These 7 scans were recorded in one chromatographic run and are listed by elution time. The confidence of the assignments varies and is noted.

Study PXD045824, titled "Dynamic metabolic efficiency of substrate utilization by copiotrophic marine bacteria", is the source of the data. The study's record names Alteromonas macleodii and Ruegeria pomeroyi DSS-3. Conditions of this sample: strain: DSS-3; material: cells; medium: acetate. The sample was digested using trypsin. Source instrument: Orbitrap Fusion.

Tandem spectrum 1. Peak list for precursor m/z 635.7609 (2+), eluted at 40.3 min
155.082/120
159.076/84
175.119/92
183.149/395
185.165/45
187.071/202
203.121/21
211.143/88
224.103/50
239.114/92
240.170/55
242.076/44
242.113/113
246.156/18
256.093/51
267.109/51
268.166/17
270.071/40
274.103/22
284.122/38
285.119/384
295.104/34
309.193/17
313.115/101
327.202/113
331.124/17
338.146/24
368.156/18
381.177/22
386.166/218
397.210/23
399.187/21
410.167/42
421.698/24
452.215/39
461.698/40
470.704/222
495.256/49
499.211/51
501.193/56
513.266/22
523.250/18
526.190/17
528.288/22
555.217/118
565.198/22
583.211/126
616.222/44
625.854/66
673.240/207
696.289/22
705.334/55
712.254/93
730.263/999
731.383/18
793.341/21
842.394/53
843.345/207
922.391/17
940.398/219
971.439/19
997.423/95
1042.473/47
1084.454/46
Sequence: ADSGPIGGDDTHE
Estimated probability: 99%
Alternatives: n/a
Modifications: none
Error: -2.9 ppm
Organism: Ruegeria pomeroyi
Measured neutral mass: 1269.507 Da
Peptide ends: one end was not made by the enzyme
Order not fixed by the main ion series: A1-D2, H12-E13
Peak labels:
155.082/120 [GP internal]
159.076/84 [a(2)+]
175.119/92 [n/a]
183.149/395 [PI-CO internal]
185.165/45 [n/a]
187.071/202 [b(2)+]
203.121/21 [n/a]
211.143/88 [PI internal]
224.103/50 [SGP-H2O internal]
239.114/92 [TH internal]
240.170/55 [n/a]
242.076/44 [n/a]
242.113/113 [SGP internal]
246.156/18 [n/a]
256.093/51 [b(3)-H2O+]
267.109/51 [y(2)-H2O+]
268.166/17 [GPI internal]
270.071/40 [n/a]
274.103/22 [b(3)+]
284.122/38 [n/a]
285.119/384 [y(2)+]
295.104/34 [n/a]
309.193/17 [n/a]
313.115/101 [b(4)-H2O+]
327.202/113 [n/a]
331.124/17 [b(4)+]
338.146/24 [n/a]
368.156/18 [y(3)-H2O+]
381.177/22 [n/a]
386.166/218 [y(3)+]
397.210/23 [n/a]
399.187/21 [n/a]
410.167/42 [b(5)-H2O+]
421.698/24 [n/a]
452.215/39 [n/a]
461.698/40 [y(9)-H2O++]
470.704/222 [y(9)++]
495.256/49 [n/a]
499.211/51 [y(10)++]
501.193/56 [y(4)+]
513.266/22 [n/a]
523.250/18 [b(6)-H2O+]
526.190/17 [n/a]
528.288/22 [n/a]
555.217/118 [n/a]
565.198/22 [n/a]
583.211/126 [n/a]
616.222/44 [y(5)+]
625.854/66 [n/a]
673.240/207 [y(6)+]
696.289/22 [n/a]
705.334/55 [n/a]
712.254/93 [y(7)-H2O+]
730.263/999 [y(7)+]
731.383/18 [n/a]
793.341/21 [n/a]
842.394/53 [n/a]
843.345/207 [y(8)+]
922.391/17 [y(9)-H2O+]
940.398/219 [y(9)+]
971.439/19 [n/a]
997.423/95 [y(10)+]
1042.473/47 [n/a]
1084.454/46 [y(11)+]

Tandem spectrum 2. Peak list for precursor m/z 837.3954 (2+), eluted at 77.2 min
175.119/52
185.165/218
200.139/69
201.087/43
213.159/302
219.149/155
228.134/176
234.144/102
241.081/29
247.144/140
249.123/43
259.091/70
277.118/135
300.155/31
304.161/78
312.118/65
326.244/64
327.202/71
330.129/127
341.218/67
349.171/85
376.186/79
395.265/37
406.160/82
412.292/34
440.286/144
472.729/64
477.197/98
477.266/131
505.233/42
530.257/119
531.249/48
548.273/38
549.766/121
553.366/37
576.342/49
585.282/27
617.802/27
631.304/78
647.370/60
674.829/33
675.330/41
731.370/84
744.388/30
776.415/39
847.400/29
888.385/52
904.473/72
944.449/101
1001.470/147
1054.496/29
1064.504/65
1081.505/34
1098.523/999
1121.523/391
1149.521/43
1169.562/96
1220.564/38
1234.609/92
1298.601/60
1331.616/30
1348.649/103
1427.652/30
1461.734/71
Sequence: VFEEAPGPCITPEER
Estimated probability: 99%
Alternatives: n/a
Modifications: none
Error: -0.3 ppm
Organism: Ruegeria pomeroyi
Measured neutral mass: 1672.776 Da
Order not fixed by the main ion series: V1-F2, P12-E13
Peak labels:
175.119/52 [y(1)+]
185.165/218 [n/a]
200.139/69 [n/a]
201.087/43 [EA internal]
213.159/302 [n/a]
219.149/155 [a(2)+]
228.134/176 [n/a]
234.144/102 [n/a]
241.081/29 [EE-H2O internal]
247.144/140 [b(2)+]
249.123/43 [FE-CO internal]
259.091/70 [EE internal]
277.118/135 [FE internal]
300.155/31 [n/a]
304.161/78 [y(2)+]
312.118/65 [EEA-H2O internal]
326.244/64 [n/a]
327.202/71 [n/a]
330.129/127 [EEA internal]
341.218/67 [n/a]
349.171/85 [n/a]
376.186/79 [b(3)+]
395.265/37 [n/a]
406.160/82 [FEE internal]
412.292/34 [n/a]
440.286/144 [n/a]
472.729/64 [y(8)++]
477.197/98 [FEEA internal]
477.266/131 [n/a]
505.233/42 [b(4)+]
530.257/119 [y(4)+]
531.249/48 [n/a]
548.273/38 [n/a]
549.766/121 [y(10)++]
553.366/37 [n/a]
576.342/49 [n/a]
585.282/27 [y(11)++]
617.802/27 [n/a]
631.304/78 [y(5)+]
647.370/60 [n/a]
674.829/33 [n/a]
675.330/41 [n/a]
731.370/84 [n/a]
744.388/30 [y(6)+]
776.415/39 [n/a]
847.400/29 [y(7)+]
888.385/52 [n/a]
904.473/72 [n/a]
944.449/101 [y(8)+]
1001.470/147 [y(9)+]
1054.496/29 [n/a]
1064.504/65 [n/a]
1081.505/34 [y(10)-NH3+]
1098.523/999 [y(10)+]
1121.523/391 [n/a]
1149.521/43 [n/a]
1169.562/96 [y(11)+]
1220.564/38 [n/a]
1234.609/92 [n/a]
1298.601/60 [y(12)+]
1331.616/30 [n/a]
1348.649/103 [n/a]
1427.652/30 [y(13)+]
1461.734/71 [n/a]

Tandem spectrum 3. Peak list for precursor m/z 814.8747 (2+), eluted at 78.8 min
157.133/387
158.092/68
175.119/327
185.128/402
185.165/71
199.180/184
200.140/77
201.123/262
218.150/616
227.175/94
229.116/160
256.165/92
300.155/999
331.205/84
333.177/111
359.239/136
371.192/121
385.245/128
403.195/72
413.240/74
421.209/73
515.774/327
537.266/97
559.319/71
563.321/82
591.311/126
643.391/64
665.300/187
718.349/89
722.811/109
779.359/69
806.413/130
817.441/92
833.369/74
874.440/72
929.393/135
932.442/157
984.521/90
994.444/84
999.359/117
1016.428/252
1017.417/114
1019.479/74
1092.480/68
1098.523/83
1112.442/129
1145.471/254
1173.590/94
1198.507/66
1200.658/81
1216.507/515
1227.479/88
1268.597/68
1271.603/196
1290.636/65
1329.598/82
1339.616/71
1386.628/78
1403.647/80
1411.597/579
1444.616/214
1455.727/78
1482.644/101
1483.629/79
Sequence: ALDIAESGPSEGFDAK with a sodium ion in place of a proton (+21.982 Da); the site is not settled
Estimated probability: 90%
Alternatives: n/a
Organism: Ruegeria pomeroyi
Measured neutral mass: 1627.735 Da
Peak labels:
157.133/387 [a(2)+]
158.092/68 [n/a]
175.119/327 [n/a]
185.128/402 [b(2)+]
185.165/71 [n/a]
199.180/184 [n/a]
200.140/77 [y(2)-H2O+]
201.123/262 [y(2)-NH3+]
218.150/616 [y(2)+]
227.175/94 [n/a]
229.116/160 [LD internal]
256.165/92 [n/a]
300.155/999 [b(3)+]
331.205/84 [n/a]
333.177/111 [y(3)+]
359.239/136 [n/a]
371.192/121 [n/a]
385.245/128 [a(4)+]
403.195/72 [n/a]
413.240/74 [b(4)+]
421.209/73 [n/a]
515.774/327 [n/a]
537.266/97 [y(5)+]
559.319/71 [n/a]
563.321/82 [n/a]
591.311/126 [n/a]
643.391/64 [n/a]
665.300/187 [y(13)++]
718.349/89 [n/a]
722.811/109 [y(14)++]
779.359/69 [b(8)+]
806.413/130 [n/a]
817.441/92 [n/a]
833.369/74 [y(8)-NH3+]
874.440/72 [n/a]
929.393/135 [n/a]
932.442/157 [n/a]
984.521/90 [n/a]
994.444/84 [y(10)+]
999.359/117 [n/a]
1016.428/252 [n/a]
1017.417/114 [n/a]
1019.479/74 [n/a]
1092.480/68 [b(11)+]
1098.523/83 [n/a]
1112.442/129 [n/a]
1145.471/254 [y(11)+]
1173.590/94 [n/a]
1198.507/66 [y(12)-H2O+]
1200.658/81 [n/a]
1216.507/515 [y(12)+]
1227.479/88 [n/a]
1268.597/68 [n/a]
1271.603/196 [n/a]
1290.636/65 [n/a]
1329.598/82 [y(13)+]
1339.616/71 [n/a]
1386.628/78 [n/a]
1403.647/80 [n/a]
1411.597/579 [b(14)+]
1444.616/214 [y(14)+]
1455.727/78 [n/a]
1482.644/101 [b(15)+]
1483.629/79 [n/a]

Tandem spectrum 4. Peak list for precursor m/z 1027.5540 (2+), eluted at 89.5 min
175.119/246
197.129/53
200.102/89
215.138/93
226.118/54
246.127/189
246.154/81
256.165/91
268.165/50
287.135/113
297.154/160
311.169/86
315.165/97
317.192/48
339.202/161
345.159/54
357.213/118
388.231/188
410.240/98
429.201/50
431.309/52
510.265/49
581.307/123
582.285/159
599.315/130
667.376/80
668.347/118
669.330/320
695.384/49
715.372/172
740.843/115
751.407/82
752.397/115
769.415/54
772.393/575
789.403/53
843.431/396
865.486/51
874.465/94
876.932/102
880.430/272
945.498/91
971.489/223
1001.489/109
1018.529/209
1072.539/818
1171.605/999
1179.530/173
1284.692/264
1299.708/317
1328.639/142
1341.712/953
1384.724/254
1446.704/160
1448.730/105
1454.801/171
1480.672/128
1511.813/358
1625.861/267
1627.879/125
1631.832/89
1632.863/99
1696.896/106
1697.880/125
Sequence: AAITANGLGIVTQAGPTEAAAR with an M+1 precursor
Estimated probability: 99%
Alternatives: n/a
Modifications: none
Organism: Ruegeria pomeroyi
Measured neutral mass: 2053.093 Da (M+1 peak)
Order not fixed by the main ion series: A1-I3, P16-E18
Peak labels:
175.119/246 [y(1)+]
197.129/53 [IT-H2O internal]
200.102/89 [QA internal]
215.138/93 [IT internal]
226.118/54 [AGP internal]
246.127/189 [n/a]
246.154/81 [y(2)+]
256.165/91 [b(3)+]
268.165/50 [n/a]
287.135/113 [TAN internal]
297.154/160 [n/a]
311.169/86 [n/a]
315.165/97 [n/a]
317.192/48 [y(3)+]
339.202/161 [b(4)-H2O+]
345.159/54 [n/a]
357.213/118 [b(4)+]
388.231/188 [y(4)+]
410.240/98 [b(5)-H2O+]
429.201/50 [n/a]
431.309/52 [n/a]
510.265/49 [n/a]
581.307/123 [b(7)-H2O+]
582.285/159 [b(7)-NH3+]
599.315/130 [b(7)+]
667.376/80 [n/a]
668.347/118 [n/a]
669.330/320 [n/a]
695.384/49 [n/a]
715.372/172 [y(7)+]
740.843/115 [n/a]
751.407/82 [b(9)-H2O+]
752.397/115 [b(9)-NH3+]
769.415/54 [b(9)+]
772.393/575 [y(8)+]
789.403/53 [n/a]
843.431/396 [y(9)+]
865.486/51 [n/a]
874.465/94 [n/a]
876.932/102 [n/a]
880.430/272 [n/a]
945.498/91 [n/a]
971.489/223 [y(10)+]
1001.489/109 [n/a]
1018.529/209 [n/a]
1072.539/818 [y(11)+]
1171.605/999 [y(12)+]
1179.530/173 [n/a]
1284.692/264 [y(13)+]
1299.708/317 [n/a]
1328.639/142 [n/a]
1341.712/953 [y(14)+]
1384.724/254 [n/a]
1446.704/160 [n/a]
1448.730/105 [n/a]
1454.801/171 [y(15)+]
1480.672/128 [n/a]
1511.813/358 [y(16)+]
1625.861/267 [y(17)+]
1627.879/125 [n/a]
1631.832/89 [n/a]
1632.863/99 [n/a]
1696.896/106 [y(18)+]
1697.880/125 [n/a]

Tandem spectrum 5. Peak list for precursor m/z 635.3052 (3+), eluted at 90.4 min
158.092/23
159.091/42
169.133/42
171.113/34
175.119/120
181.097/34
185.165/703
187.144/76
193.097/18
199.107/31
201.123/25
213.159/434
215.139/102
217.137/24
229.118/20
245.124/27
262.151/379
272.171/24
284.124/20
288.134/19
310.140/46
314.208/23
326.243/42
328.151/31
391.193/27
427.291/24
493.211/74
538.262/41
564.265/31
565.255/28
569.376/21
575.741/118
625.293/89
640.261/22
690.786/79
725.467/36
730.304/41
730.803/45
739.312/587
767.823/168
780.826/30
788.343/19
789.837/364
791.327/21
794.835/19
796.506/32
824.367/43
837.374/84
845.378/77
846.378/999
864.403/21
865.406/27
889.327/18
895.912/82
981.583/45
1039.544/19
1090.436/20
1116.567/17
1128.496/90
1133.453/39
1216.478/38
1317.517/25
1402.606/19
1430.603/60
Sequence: LVITPTEPGEGYSFESR with a sodium ion in place of a proton (+21.982 Da); the site is not settled
Estimated probability: 90%
Alternatives: n/a
Organism: Ruegeria pomeroyi
Measured neutral mass: 1902.894 Da
Peak labels:
158.092/23 [y(1)-NH3+]
159.091/42 [n/a]
169.133/42 [n/a]
171.113/34 [TP-CO internal]
175.119/120 [y(1)+]
181.097/34 [TP-H2O internal]
185.165/703 [a(2)+]
187.144/76 [IT-CO internal]
193.097/18 [n/a]
199.107/31 [TP internal]
201.123/25 [n/a]
213.159/434 [b(2)+]
215.139/102 [IT internal]
217.137/24 [n/a]
229.118/20 [n/a]
245.124/27 [y(2)-NH3+]
262.151/379 [y(2)+]
272.171/24 [n/a]
284.124/20 [PGE internal]
288.134/19 [n/a]
310.140/46 [n/a]
314.208/23 [VIT internal]
326.243/42 [b(3)+]
328.151/31 [n/a]
391.193/27 [y(3)+]
427.291/24 [b(4)+]
493.211/74 [n/a]
538.262/41 [y(4)+]
564.265/31 [n/a]
565.255/28 [n/a]
569.376/21 [n/a]
575.741/118 [n/a]
625.293/89 [y(5)+]
640.261/22 [y(11)++]
690.786/79 [y(12)++]
725.467/36 [n/a]
730.304/41 [y(13)-H2O++]
730.803/45 [y(13)-NH3++]
739.312/587 [y(13)++]
767.823/168 [n/a]
780.826/30 [y(14)-H2O++]
788.343/19 [n/a]
789.837/364 [y(14)++]
791.327/21 [n/a]
794.835/19 [n/a]
796.506/32 [n/a]
824.367/43 [n/a]
837.374/84 [y(15)-H2O++]
845.378/77 [y(7)+]
846.378/999 [y(15)++]
864.403/21 [n/a]
865.406/27 [n/a]
889.327/18 [n/a]
895.912/82 [y(16)++]
981.583/45 [n/a]
1039.544/19 [n/a]
1090.436/20 [n/a]
1116.567/17 [n/a]
1128.496/90 [y(10)+]
1133.453/39 [n/a]
1216.478/38 [n/a]
1317.517/25 [n/a]
1402.606/19 [n/a]
1430.603/60 [n/a]

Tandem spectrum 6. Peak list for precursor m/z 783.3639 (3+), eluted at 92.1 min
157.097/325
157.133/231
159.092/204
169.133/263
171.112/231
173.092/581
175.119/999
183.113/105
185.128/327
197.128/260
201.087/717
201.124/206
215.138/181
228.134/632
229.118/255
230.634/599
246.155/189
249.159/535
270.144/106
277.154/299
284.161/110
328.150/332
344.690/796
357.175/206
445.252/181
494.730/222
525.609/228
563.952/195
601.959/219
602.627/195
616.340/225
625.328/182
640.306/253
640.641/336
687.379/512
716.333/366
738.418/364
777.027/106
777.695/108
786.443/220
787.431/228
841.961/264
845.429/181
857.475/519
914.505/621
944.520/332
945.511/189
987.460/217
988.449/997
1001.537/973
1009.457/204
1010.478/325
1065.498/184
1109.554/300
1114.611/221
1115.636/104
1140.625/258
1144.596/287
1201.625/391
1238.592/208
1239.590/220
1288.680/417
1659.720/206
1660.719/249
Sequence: AELDDDDC(cam)RELVLDIDRER with an M+1 precursor
Estimated probability: 45%
Alternatives: other (55%)
Measured neutral mass: 2347.070 Da (M+1 peak)
Peak labels:
157.097/325 [n/a]
157.133/231 [n/a]
159.092/204 [n/a]
169.133/263 [n/a]
171.112/231 [n/a]
173.092/581 [a(2)+]
175.119/999 [y(1)+]
183.113/105 [n/a]
185.128/327 [n/a]
197.128/260 [n/a]
201.087/717 [b(2)+]
201.124/206 [n/a]
215.138/181 [n/a]
228.134/632 [n/a]
229.118/255 [n/a]
230.634/599 [y(3)++]
246.155/189 [n/a]
249.159/535 [n/a]
270.144/106 [n/a]
277.154/299 [n/a]
284.161/110 [n/a]
328.150/332 [n/a]
344.690/796 [y(5)++]
357.175/206 [n/a]
445.252/181 [n/a]
494.730/222 [n/a]
525.609/228 [n/a]
563.952/195 [n/a]
601.959/219 [n/a]
602.627/195 [n/a]
616.340/225 [n/a]
625.328/182 [n/a]
640.306/253 [n/a]
640.641/336 [n/a]
687.379/512 [n/a]
716.333/366 [y(17)+++]
738.418/364 [n/a]
777.027/106 [p-H2O+++]
777.695/108 [n/a]
786.443/220 [n/a]
787.431/228 [n/a]
841.961/264 [n/a]
845.429/181 [n/a]
857.475/519 [n/a]
914.505/621 [n/a]
944.520/332 [n/a]
945.511/189 [n/a]
987.460/217 [n/a]
988.449/997 [n/a]
1001.537/973 [n/a]
1009.457/204 [n/a]
1010.478/325 [n/a]
1065.498/184 [y(17)-NH3++]
1109.554/300 [n/a]
1114.611/221 [n/a]
1115.636/104 [n/a]
1140.625/258 [n/a]
1144.596/287 [n/a]
1201.625/391 [n/a]
1238.592/208 [n/a]
1239.590/220 [n/a]
1288.680/417 [n/a]
1659.720/206 [b(14)+]
1660.719/249 [b(14)+ isotope]

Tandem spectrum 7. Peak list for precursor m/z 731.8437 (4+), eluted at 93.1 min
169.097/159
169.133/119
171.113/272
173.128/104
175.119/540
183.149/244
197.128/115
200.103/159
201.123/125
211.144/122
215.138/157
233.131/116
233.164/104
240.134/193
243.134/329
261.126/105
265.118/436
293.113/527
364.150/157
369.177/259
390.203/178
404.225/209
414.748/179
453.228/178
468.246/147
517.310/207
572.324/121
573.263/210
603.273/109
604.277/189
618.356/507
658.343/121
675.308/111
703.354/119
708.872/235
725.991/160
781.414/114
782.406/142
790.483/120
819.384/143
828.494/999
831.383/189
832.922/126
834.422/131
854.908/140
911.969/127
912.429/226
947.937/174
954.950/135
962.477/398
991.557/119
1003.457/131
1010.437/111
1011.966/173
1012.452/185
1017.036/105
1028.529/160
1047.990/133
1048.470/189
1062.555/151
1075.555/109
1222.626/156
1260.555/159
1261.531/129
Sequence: YEAPAAEVAQADATGDAGEEQPLTLSAAR with a sodium ion in place of a proton (+21.982 Da) (unlocalised)
Estimated probability: 90%
Alternatives: n/a
Organism: Ruegeria pomeroyi
Measured neutral mass: 2923.346 Da
Peak labels:
169.097/159 [AP internal]
169.133/119 [n/a]
171.113/272 [VA internal]
173.128/104 [LS-CO internal]
175.119/540 [y(1)+]
183.149/244 [PL-CO internal]
197.128/115 [LT-H2O internal]
200.103/159 [AQ internal]
201.123/125 [LS internal]
211.144/122 [PL internal]
215.138/157 [LT internal]
233.131/116 [n/a]
233.164/104 [n/a]
240.134/193 [APA internal]
243.134/329 [n/a]
261.126/105 [n/a]
265.118/436 [a(2)+]
293.113/527 [b(2)+]
364.150/157 [b(3)+]
369.177/259 [EAPA internal]
390.203/178 [n/a]
404.225/209 [y(4)+]
414.748/179 [y(8)++]
453.228/178 [n/a]
468.246/147 [EQPL internal]
517.310/207 [y(5)+]
572.324/121 [n/a]
573.263/210 [n/a]
603.273/109 [b(6)+]
604.277/189 [n/a]
618.356/507 [y(6)+]
658.343/121 [n/a]
675.308/111 [n/a]
703.354/119 [n/a]
708.872/235 [n/a]
725.991/160 [n/a]
781.414/114 [n/a]
782.406/142 [n/a]
790.483/120 [n/a]
819.384/143 [y(16)++]
828.494/999 [y(8)+]
831.383/189 [b(8)+]
832.922/126 [n/a]
834.422/131 [n/a]
854.908/140 [y(17)++]
911.969/127 [n/a]
912.429/226 [y(18)++]
947.937/174 [y(19)++]
954.950/135 [n/a]
962.477/398 [n/a]
991.557/119 [n/a]
1003.457/131 [y(20)-NH3++]
1010.437/111 [n/a]
1011.966/173 [y(20)++]
1012.452/185 [n/a]
1017.036/105 [n/a]
1028.529/160 [n/a]
1047.990/133 [n/a]
1048.470/189 [n/a]
1062.555/151 [n/a]
1075.555/109 [n/a]
1222.626/156 [n/a]
1260.555/159 [n/a]
1261.531/129 [n/a]